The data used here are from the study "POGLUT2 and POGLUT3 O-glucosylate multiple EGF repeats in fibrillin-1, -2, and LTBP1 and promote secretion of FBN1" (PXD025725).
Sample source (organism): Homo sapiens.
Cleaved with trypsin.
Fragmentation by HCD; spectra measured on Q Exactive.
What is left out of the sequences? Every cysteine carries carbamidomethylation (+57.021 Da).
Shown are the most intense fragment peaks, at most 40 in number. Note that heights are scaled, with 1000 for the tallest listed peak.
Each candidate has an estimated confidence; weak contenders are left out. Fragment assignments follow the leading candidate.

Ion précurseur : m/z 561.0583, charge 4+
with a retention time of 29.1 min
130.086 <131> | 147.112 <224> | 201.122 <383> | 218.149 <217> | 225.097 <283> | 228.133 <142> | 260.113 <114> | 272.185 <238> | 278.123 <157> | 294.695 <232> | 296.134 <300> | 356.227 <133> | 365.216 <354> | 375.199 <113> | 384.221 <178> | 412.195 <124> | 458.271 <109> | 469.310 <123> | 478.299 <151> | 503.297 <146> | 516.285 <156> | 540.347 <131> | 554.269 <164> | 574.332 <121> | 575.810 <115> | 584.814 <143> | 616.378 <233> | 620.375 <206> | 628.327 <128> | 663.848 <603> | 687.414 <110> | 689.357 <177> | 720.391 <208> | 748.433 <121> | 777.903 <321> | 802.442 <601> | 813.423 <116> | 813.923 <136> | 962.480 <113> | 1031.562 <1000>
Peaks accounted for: y1-NH3 (130.086), y1 (147.112), y2-NH3 (201.122), y2 (218.149), int. SH (225.097), int. GGL (228.133), int. ASH-H2O (278.123), int. ASH (296.134), b4 (356.227), y3 (365.216), int. GGLF (375.199), int. QAAI (384.221), int. PWQ (412.195), b9^2+ (458.271), b5 (469.310), y4 (478.299), y9^2+ (516.285), int. PWQAA (554.269), y10^2+ (584.814), b6 (616.378), y6 (620.375), y11^2+ (628.327), y12^2+ (663.848), b7 (687.414), y13^2+ (720.391), y7 (748.433), y14^2+ (777.903), b8 (802.442), y15^2+ (813.423), y15^2+ 13C (813.923), y9 (1031.562)
Peptide candidates:
1) IKGGLFADIASHPWQAAIFAK [99%]
Mods: none
Formula: C107H161N27O26
Mass error: -2.9 ppm
Matched intensity: 84%
Cleavages seen: 15 of 20
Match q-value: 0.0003
Protein match: Tissue-type plasminogen activator (PLAT, P00750)
Measured neutral mass: 2240.204 Da
Residues the ladder does not order: I1-G4, P13-W14